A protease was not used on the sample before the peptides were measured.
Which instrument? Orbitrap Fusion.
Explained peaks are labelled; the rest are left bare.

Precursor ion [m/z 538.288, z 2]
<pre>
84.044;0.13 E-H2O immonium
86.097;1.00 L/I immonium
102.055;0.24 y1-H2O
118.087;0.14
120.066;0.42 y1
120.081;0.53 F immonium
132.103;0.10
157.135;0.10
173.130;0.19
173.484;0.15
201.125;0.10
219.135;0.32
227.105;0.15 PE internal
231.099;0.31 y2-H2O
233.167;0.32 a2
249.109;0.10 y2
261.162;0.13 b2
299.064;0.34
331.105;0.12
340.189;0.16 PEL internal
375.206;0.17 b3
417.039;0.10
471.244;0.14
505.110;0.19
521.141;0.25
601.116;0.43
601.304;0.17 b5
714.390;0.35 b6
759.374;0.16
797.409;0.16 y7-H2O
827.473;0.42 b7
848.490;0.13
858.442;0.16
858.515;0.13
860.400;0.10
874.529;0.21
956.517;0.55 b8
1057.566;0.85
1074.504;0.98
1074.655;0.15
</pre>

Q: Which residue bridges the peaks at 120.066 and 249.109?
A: It works out to 129.043, which fits glutamate (E) (residue mass 129.043).

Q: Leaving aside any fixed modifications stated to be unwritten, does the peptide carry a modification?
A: Negative.

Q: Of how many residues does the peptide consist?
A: It has 9 residues.

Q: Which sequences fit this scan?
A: FLNPELLET (confidence 0.99)

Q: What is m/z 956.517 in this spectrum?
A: Ion b8 is the peak at m/z 956.517: the first 8 residues (FLNPELLE), charge 1+.

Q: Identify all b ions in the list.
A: b2, b3, b5, b6, b7 and b8.

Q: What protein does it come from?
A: E3 ubiquitin-protein ligase RBBP6 (RBBP6, Q7Z6E9), residues 948 to 956.